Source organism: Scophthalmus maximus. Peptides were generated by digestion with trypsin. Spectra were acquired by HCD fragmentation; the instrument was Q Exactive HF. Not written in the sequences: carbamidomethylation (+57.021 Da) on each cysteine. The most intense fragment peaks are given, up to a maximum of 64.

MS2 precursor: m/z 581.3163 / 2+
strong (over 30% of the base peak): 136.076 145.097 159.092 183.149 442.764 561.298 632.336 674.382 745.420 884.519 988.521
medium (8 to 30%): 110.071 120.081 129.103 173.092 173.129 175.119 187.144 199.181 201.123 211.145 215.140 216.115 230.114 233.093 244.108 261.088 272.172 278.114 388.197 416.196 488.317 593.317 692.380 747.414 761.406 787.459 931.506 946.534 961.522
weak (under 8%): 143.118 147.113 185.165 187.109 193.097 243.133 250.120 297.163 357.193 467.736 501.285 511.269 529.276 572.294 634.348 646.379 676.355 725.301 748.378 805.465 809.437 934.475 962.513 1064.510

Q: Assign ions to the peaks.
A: 175.12 (y1 +R), 488.32 (y4 +SIL), 674.38 (y6 +GE), 787.46 (y7 +I), 884.52 (y8 +P), 442.76 (y8^2), 278.11 (b2 +YN), 261.09 (b2-17), 250.12 (a2), 136.08 (immonium Y)

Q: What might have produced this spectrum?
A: YNPIGESILR - high, 99%